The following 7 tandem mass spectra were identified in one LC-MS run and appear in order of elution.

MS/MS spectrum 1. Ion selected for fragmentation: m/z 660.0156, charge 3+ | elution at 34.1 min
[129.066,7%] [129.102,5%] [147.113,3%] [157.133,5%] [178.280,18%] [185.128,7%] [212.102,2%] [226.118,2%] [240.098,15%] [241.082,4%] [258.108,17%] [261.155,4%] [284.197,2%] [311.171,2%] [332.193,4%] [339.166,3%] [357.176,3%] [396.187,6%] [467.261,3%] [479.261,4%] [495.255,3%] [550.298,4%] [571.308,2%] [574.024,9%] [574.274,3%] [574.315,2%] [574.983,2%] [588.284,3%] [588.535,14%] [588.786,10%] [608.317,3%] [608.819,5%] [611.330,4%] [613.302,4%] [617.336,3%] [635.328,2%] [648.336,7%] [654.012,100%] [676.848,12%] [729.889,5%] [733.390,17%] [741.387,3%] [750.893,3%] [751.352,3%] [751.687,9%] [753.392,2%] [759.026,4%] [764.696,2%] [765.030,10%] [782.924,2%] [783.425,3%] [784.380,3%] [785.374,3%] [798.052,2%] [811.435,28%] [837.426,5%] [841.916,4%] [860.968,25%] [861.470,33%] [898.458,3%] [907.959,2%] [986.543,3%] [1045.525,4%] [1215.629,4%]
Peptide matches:
1. EQVGVIHGIAHC[+71.0371]IAFANK: 0.90
Fragment ions:
[129.066,7%](unknown) [129.102,5%](y1-H2O) [147.113,3%](y1) [157.133,5%](internal-IA-CO) [178.280,18%](unknown) [185.128,7%](internal-IA) [212.102,2%](unknown) [226.118,2%](unknown) [240.098,15%](b2-H2O) [241.082,4%](b2-NH3) [258.108,17%](b2) [261.155,4%](y2) [284.197,2%](unknown) [311.171,2%](unknown) [332.193,4%](y3) [339.166,3%](b3-H2O) [357.176,3%](b3) [396.187,6%](b4-H2O) [467.261,3%](b9^2) [479.261,4%](y4) [495.255,3%](b5-H2O) [550.298,4%](y5) [571.308,2%](b11^2) [574.024,9%](unknown) [574.274,3%](unknown) [574.315,2%](y16^3) [574.983,2%](unknown) [588.284,3%](unknown) [588.535,14%](unknown) [588.786,10%](unknown) [608.317,3%](y11^2) [608.819,5%](unknown) [611.330,4%](unknown) [613.302,4%](unknown) [617.336,3%](unknown) [635.328,2%](unknown) [648.336,7%](unknown) [654.012,100%](precursor-H2O^3) [676.848,12%](y12^2) [729.889,5%](unknown) [733.390,17%](y13^2) [741.387,3%](b14-H2O^2) [750.893,3%](unknown) [751.352,3%](unknown) [751.687,9%](unknown) [753.392,2%](unknown) [759.026,4%](unknown) [764.696,2%](unknown) [765.030,10%](unknown) [782.924,2%](y14^2) [783.425,3%](y14^2+i) [784.380,3%](unknown) [785.374,3%](unknown) [798.052,2%](unknown) [811.435,28%](y15^2) [837.426,5%](y7) [841.916,4%](unknown) [860.968,25%](y16^2) [861.470,33%](y16^2+i) [898.458,3%](unknown) [907.959,2%](b17-NH3^2) [986.543,3%](b10-H2O) [1045.525,4%](y9) [1215.629,4%](y11)

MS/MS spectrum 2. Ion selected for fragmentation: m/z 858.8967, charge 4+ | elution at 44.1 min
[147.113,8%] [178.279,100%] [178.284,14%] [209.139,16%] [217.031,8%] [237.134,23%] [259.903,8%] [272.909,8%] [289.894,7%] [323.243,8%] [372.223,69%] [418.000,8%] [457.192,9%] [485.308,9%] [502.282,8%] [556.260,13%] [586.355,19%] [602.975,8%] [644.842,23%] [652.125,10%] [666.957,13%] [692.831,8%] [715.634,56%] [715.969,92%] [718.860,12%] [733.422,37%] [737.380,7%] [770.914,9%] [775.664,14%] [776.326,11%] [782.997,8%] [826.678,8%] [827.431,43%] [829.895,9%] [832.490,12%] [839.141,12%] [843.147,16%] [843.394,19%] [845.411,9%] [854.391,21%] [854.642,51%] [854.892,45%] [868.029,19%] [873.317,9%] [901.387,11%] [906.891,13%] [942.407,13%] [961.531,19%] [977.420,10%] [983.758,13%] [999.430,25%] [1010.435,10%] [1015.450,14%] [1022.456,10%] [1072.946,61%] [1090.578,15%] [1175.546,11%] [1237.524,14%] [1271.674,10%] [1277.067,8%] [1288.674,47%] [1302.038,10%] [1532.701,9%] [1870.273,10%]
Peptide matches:
1. HVWAGAGSVNESGHEFM[Oxidation]ANM[Oxidation]PTEEVFTLPQK: 0.90
Mods: oxidation on M17 and oxidation on M20
Intensity explained: 56%
Bond coverage: 13 of 30
Fragment ions:
[147.113,8%](y1) [178.279,100%](unknown) [178.284,14%](unknown) [209.139,16%](a2) [217.031,8%](unknown) [237.134,23%](b2) [259.903,8%](unknown) [272.909,8%](unknown) [289.894,7%](unknown) [323.243,8%](unknown) [372.223,69%](y3) [418.000,8%](unknown) [457.192,9%](internal-PTEE) [485.308,9%](y4) [502.282,8%](unknown) [556.260,13%](internal-PTEEV) [586.355,19%](y5) [602.975,8%](unknown) [644.842,23%](y11^2) [652.125,10%](unknown) [666.957,13%](unknown) [692.831,8%](unknown) [715.634,56%](b20^3) [715.969,92%](b20^3+i) [718.860,12%](unknown) [733.422,37%](y6) [737.380,7%](unknown) [770.914,9%](unknown) [775.664,14%](unknown) [776.326,11%](unknown) [782.997,8%](unknown) [826.678,8%](unknown) [827.431,43%](unknown) [829.895,9%](unknown) [832.490,12%](y7) [839.141,12%](unknown) [843.147,16%](unknown) [843.394,19%](unknown) [845.411,9%](unknown) [854.391,21%](precursor-H2O^4) [854.642,51%](precursor-NH3^4) [854.892,45%](precursor-NH3^4+i) [868.029,19%](unknown) [873.317,9%](unknown) [901.387,11%](unknown) [906.891,13%](b17^2) [942.407,13%](b18^2) [961.531,19%](y8) [977.420,10%](unknown) [983.758,13%](unknown) [999.430,25%](b19^2) [1010.435,10%](unknown) [1015.450,14%](unknown) [1022.456,10%](unknown) [1072.946,61%](b20^2) [1090.578,15%](y9) [1175.546,11%](unknown) [1237.524,14%](unknown) [1271.674,10%](unknown) [1277.067,8%](unknown) [1288.674,47%](y11) [1302.038,10%](unknown) [1532.701,9%](unknown) [1870.273,10%](unknown)

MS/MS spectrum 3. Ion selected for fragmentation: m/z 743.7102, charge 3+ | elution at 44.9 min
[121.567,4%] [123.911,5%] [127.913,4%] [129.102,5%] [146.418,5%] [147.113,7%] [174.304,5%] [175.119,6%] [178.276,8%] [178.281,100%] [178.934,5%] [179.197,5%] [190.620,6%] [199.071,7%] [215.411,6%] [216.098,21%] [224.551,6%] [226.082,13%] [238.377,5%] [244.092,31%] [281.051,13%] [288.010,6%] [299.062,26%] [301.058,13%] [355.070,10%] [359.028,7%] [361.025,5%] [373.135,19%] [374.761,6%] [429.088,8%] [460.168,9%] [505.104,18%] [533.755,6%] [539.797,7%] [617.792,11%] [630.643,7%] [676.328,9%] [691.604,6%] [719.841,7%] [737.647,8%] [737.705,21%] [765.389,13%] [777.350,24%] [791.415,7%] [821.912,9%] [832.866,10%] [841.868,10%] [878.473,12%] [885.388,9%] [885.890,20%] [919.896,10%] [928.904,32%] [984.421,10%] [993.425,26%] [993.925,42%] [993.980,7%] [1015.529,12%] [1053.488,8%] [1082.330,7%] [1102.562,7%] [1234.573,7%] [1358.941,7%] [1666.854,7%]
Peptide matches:
1. ELSEKADEQAIHIFSENLR: 0.90
Mods: none
Intensity explained: 12%
Bond coverage: 5 of 18
Fragment ions:
[121.567,4%](unknown) [123.911,5%](unknown) [127.913,4%](unknown) [129.102,5%](unknown) [146.418,5%](unknown) [147.113,7%](unknown) [174.304,5%](unknown) [175.119,6%](y1) [178.276,8%](unknown) [178.281,100%](unknown) [178.934,5%](unknown) [179.197,5%](unknown) [190.620,6%](unknown) [199.071,7%](unknown) [215.411,6%](unknown) [216.098,21%](unknown) [224.551,6%](unknown) [226.082,13%](unknown) [238.377,5%](unknown) [244.092,31%](unknown) [281.051,13%](unknown) [288.010,6%](unknown) [299.062,26%](unknown) [301.058,13%](unknown) [355.070,10%](unknown) [359.028,7%](unknown) [361.025,5%](unknown) [373.135,19%](unknown) [374.761,6%](unknown) [429.088,8%](unknown) [460.168,9%](unknown) [505.104,18%](unknown) [533.755,6%](unknown) [539.797,7%](unknown) [617.792,11%](unknown) [630.643,7%](unknown) [676.328,9%](b12^2) [691.604,6%](unknown) [719.841,7%](unknown) [737.647,8%](unknown) [737.705,21%](precursor-H2O^3) [765.389,13%](y6) [777.350,24%](unknown) [791.415,7%](unknown) [821.912,9%](y14^2) [832.866,10%](unknown) [841.868,10%](unknown) [878.473,12%](y7) [885.388,9%](b8-NH3) [885.890,20%](unknown) [919.896,10%](unknown) [928.904,32%](unknown) [984.421,10%](unknown) [993.425,26%](unknown) [993.925,42%](unknown) [993.980,7%](unknown) [1015.529,12%](y8) [1053.488,8%](unknown) [1082.330,7%](unknown) [1102.562,7%](unknown) [1234.573,7%](unknown) [1358.941,7%](unknown) [1666.854,7%](unknown)

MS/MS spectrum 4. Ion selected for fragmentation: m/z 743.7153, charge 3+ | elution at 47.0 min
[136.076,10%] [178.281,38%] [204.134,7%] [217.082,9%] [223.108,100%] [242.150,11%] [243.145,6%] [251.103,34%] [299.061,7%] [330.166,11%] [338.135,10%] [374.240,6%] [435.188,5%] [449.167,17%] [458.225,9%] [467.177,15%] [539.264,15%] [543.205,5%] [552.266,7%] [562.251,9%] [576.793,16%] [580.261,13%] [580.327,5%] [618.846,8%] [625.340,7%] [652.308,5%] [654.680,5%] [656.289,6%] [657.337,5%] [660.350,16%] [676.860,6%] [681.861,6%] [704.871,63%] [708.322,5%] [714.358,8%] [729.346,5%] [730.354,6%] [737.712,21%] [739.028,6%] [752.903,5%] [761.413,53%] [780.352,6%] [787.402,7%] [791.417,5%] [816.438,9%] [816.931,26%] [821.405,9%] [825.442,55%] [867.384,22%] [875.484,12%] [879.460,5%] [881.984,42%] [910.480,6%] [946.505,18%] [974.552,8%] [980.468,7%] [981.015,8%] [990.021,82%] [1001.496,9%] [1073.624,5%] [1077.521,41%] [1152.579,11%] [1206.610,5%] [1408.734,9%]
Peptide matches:
1. SYSELQIGDYVVHINHGIGK: 0.99
Mods: none
Intensity explained: 73%
Bond coverage: 13 of 19
Fragment ions:
[136.076,10%](immonium Y) [178.281,38%](unknown) [204.134,7%](y2) [217.082,9%](internal-SE) [223.108,100%](a2) [242.150,11%](internal-LQ) [243.145,6%](unknown) [251.103,34%](b2) [299.061,7%](unknown) [330.166,11%](internal-SEL) [338.135,10%](b3) [374.240,6%](y4) [435.188,5%](internal-GDYV) [449.167,17%](b4-H2O) [458.225,9%](internal-SELQ) [467.177,15%](b4) [539.264,15%](unknown) [543.205,5%](unknown) [552.266,7%](a5) [562.251,9%](b5-H2O) [576.793,16%](unknown) [580.261,13%](b5) [580.327,5%](unknown) [618.846,8%](y11^2) [625.340,7%](y6) [652.308,5%](unknown) [654.680,5%](unknown) [656.289,6%](unknown) [657.337,5%](unknown) [660.350,16%](y18^3) [676.860,6%](unknown) [681.861,6%](unknown) [704.871,63%](y13^2) [708.322,5%](b6) [714.358,8%](unknown) [729.346,5%](unknown) [730.354,6%](unknown) [737.712,21%](precursor-H2O^3) [739.028,6%](unknown) [752.903,5%](y14-NH3^2) [761.413,53%](y14^2) [780.352,6%](unknown) [787.402,7%](unknown) [791.417,5%](unknown) [816.438,9%](y15-H2O^2) [816.931,26%](y15-NH3^2) [821.405,9%](b7) [825.442,55%](y15^2) [867.384,22%](unknown) [875.484,12%](y8) [879.460,5%](unknown) [881.984,42%](y16^2) [910.480,6%](unknown) [946.505,18%](y17^2) [974.552,8%](y9) [980.468,7%](unknown) [981.015,8%](y18-H2O^2) [990.021,82%](y18^2) [1001.496,9%](unknown) [1073.624,5%](y10) [1077.521,41%](unknown) [1152.579,11%](unknown) [1206.610,5%](unknown) [1408.734,9%](y13)

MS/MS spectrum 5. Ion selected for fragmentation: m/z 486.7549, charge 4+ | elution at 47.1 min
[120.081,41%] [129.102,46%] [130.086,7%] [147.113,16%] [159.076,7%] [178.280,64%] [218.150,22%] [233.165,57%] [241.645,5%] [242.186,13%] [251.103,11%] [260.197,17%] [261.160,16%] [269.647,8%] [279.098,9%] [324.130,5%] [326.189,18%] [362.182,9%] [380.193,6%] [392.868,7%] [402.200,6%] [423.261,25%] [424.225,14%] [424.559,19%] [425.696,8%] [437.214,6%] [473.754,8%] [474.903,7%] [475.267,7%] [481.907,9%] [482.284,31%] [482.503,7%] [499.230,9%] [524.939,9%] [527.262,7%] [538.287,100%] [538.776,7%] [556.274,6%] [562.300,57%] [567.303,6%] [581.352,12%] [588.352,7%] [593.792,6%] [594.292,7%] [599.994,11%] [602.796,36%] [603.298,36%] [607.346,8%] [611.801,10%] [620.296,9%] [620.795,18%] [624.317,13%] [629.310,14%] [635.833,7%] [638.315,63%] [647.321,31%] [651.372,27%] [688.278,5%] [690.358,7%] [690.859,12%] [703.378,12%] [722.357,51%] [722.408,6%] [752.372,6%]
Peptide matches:
1. ELHLLDKDEEAIDYLK: 0.90
Mods: none
Intensity explained: 47%
Bond coverage: 7 of 15
Fragment ions:
[120.081,41%](unknown) [129.102,46%](y1-H2O) [130.086,7%](y1-NH3) [147.113,16%](y1) [159.076,7%](unknown) [178.280,64%](unknown) [218.150,22%](unknown) [233.165,57%](unknown) [241.645,5%](unknown) [242.186,13%](y2-H2O) [251.103,11%](internal-DY-CO) [260.197,17%](y2) [261.160,16%](unknown) [269.647,8%](y4^2) [279.098,9%](internal-DY) [324.130,5%](unknown) [326.189,18%](y5^2) [362.182,9%](b3-H2O) [380.193,6%](b3) [392.868,7%](unknown) [402.200,6%](unknown) [423.261,25%](y3) [424.225,14%](unknown) [424.559,19%](unknown) [425.696,8%](unknown) [437.214,6%](unknown) [473.754,8%](b8-H2O^2) [474.903,7%](unknown) [475.267,7%](b4-H2O) [481.907,9%](unknown) [482.284,31%](unknown) [482.503,7%](precursor-NH3^4) [499.230,9%](unknown) [524.939,9%](unknown) [527.262,7%](unknown) [538.287,100%](y4) [538.776,7%](unknown) [556.274,6%](unknown) [562.300,57%](unknown) [567.303,6%](unknown) [581.352,12%](unknown) [588.352,7%](b5-H2O) [593.792,6%](unknown) [594.292,7%](unknown) [599.994,11%](unknown) [602.796,36%](b10-H2O^2) [603.298,36%](b10-H2O^2+i) [607.346,8%](unknown) [611.801,10%](b10^2) [620.296,9%](unknown) [620.795,18%](unknown) [624.317,13%](unknown) [629.310,14%](unknown) [635.833,7%](unknown) [638.315,63%](b11-H2O^2) [647.321,31%](b11^2) [651.372,27%](y5) [688.278,5%](unknown) [690.358,7%](unknown) [690.859,12%](unknown) [703.378,12%](b6-H2O) [722.357,51%](unknown) [722.408,6%](y6) [752.372,6%](b13-H2O^2)

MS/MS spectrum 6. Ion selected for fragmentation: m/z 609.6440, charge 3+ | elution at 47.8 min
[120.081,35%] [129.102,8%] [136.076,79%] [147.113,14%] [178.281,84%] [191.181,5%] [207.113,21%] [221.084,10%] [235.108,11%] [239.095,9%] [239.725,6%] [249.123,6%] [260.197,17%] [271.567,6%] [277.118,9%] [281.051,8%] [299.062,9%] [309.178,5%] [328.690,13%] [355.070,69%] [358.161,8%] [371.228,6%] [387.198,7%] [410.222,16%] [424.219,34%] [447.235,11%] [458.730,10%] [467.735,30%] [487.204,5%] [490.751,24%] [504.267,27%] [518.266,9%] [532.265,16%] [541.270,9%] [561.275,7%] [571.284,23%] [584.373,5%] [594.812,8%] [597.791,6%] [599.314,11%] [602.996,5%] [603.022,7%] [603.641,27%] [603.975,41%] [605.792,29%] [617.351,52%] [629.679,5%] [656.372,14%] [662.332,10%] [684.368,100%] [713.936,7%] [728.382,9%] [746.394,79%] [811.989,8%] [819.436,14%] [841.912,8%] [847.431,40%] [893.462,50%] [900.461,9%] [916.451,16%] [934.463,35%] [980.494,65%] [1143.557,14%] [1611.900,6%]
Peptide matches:
1. TERPSIYSFELDEIK: 0.99
Mods: none
Intensity explained: 75%
Bond coverage: 10 of 14
Fragment ions:
[120.081,35%](immonium F) [129.102,8%](y1-H2O) [136.076,79%](immonium Y) [147.113,14%](y1) [178.281,84%](unknown) [191.181,5%](unknown) [207.113,21%](internal-SF-CO) [221.084,10%](unknown) [235.108,11%](internal-SF) [239.095,9%](unknown) [239.725,6%](unknown) [249.123,6%](internal-FE-CO) [260.197,17%](y2) [271.567,6%](unknown) [277.118,9%](internal-FE) [281.051,8%](unknown) [299.062,9%](unknown) [309.178,5%](y5^2) [328.690,13%](unknown) [355.070,69%](unknown) [358.161,8%](internal-ELD) [371.228,6%](y3-H2O) [387.198,7%](b3) [410.222,16%](unknown) [424.219,34%](b7^2) [447.235,11%](y7^2) [458.730,10%](b8-H2O^2) [467.735,30%](b8^2) [487.204,5%](internal-ELDE) [490.751,24%](y8^2) [504.267,27%](y4) [518.266,9%](unknown) [532.265,16%](b9-H2O^2) [541.270,9%](b9^2) [561.275,7%](unknown) [571.284,23%](b5) [584.373,5%](unknown) [594.812,8%](unknown) [597.791,6%](unknown) [599.314,11%](unknown) [602.996,5%](unknown) [603.022,7%](unknown) [603.641,27%](precursor-H2O^3) [603.975,41%](precursor-H2O^3+i) [605.792,29%](b10^2) [617.351,52%](y5) [629.679,5%](unknown) [656.372,14%](a6) [662.332,10%](b11^2) [684.368,100%](b6) [713.936,7%](unknown) [728.382,9%](y6-H2O) [746.394,79%](y6) [811.989,8%](unknown) [819.436,14%](a7) [841.912,8%](unknown) [847.431,40%](b7) [893.462,50%](y7) [900.461,9%](unknown) [916.451,16%](b8-H2O) [934.463,35%](b8) [980.494,65%](y8) [1143.557,14%](y9) [1611.900,6%](unknown)

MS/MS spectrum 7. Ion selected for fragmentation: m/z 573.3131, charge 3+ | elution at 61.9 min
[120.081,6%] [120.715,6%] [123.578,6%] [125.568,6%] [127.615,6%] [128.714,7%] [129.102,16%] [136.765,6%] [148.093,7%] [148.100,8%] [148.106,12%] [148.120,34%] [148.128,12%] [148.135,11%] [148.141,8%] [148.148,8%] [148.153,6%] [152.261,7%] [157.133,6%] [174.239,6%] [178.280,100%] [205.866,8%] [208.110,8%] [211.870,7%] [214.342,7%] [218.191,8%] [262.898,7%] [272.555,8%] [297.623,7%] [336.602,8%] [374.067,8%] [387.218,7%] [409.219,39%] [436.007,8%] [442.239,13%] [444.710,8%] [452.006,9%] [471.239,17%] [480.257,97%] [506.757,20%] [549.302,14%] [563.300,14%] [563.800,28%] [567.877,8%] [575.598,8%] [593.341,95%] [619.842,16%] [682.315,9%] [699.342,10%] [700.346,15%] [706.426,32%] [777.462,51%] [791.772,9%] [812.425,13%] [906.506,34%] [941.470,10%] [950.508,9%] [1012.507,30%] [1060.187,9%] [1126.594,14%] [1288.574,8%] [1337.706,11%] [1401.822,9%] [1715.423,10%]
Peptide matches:
1. GKQGAEQIEAILASFR: 0.99
Mods: none
Intensity explained: 48%
Bond coverage: 8 of 15
Fragment ions:
[120.081,6%](immonium F) [120.715,6%](unknown) [123.578,6%](unknown) [125.568,6%](unknown) [127.615,6%](unknown) [128.714,7%](unknown) [129.102,16%](unknown) [136.765,6%](unknown) [148.093,7%](unknown) [148.100,8%](unknown) [148.106,12%](unknown) [148.120,34%](unknown) [148.128,12%](unknown) [148.135,11%](unknown) [148.141,8%](unknown) [148.148,8%](unknown) [148.153,6%](unknown) [152.261,7%](unknown) [157.133,6%](unknown) [174.239,6%](unknown) [178.280,100%](unknown) [205.866,8%](unknown) [208.110,8%](unknown) [211.870,7%](unknown) [214.342,7%](unknown) [218.191,8%](unknown) [262.898,7%](unknown) [272.555,8%](unknown) [297.623,7%](unknown) [336.602,8%](unknown) [374.067,8%](unknown) [387.218,7%](unknown) [409.219,39%](y3) [436.007,8%](unknown) [442.239,13%](b5) [444.710,8%](unknown) [452.006,9%](unknown) [471.239,17%](b9^2) [480.257,97%](y4) [506.757,20%](b10^2) [549.302,14%](unknown) [563.300,14%](b11^2) [563.800,28%](unknown) [567.877,8%](unknown) [575.598,8%](unknown) [593.341,95%](y5) [619.842,16%](b12^2) [682.315,9%](b7-NH3) [699.342,10%](b7) [700.346,15%](unknown) [706.426,32%](y6) [777.462,51%](y7) [791.772,9%](unknown) [812.425,13%](b8) [906.506,34%](y8) [941.470,10%](b9) [950.508,9%](unknown) [1012.507,30%](b10) [1060.187,9%](unknown) [1126.594,14%](unknown) [1288.574,8%](unknown) [1337.706,11%](unknown) [1401.822,9%](unknown) [1715.423,10%](unknown)

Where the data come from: In terms of species, the sample is from Bacillus subtilis subsp. subtilis str. 168. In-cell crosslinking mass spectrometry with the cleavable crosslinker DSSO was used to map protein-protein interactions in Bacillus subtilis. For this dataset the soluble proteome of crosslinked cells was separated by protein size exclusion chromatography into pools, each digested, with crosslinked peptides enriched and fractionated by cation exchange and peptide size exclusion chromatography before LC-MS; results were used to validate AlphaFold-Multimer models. Cells crosslinked in suspension with DSSO, lysed; soluble proteome fractionated by protein SEC into pools; tryptic digestion; crosslinked peptides enriched by SCX and separated by peptide SEC; Orbitrap Fusion Lumos or Q Exactive HF LC-MS/MS. Conditions of this sample: strain: 168; material: cells, soluble proteome; treatment: in-cell crosslinking with DSSO; extract: crosslinked peptides enriched by cation exchange and size exclusion chromatography. The protease here was trypsin. Spectra from Orbitrap Fusion Lumos.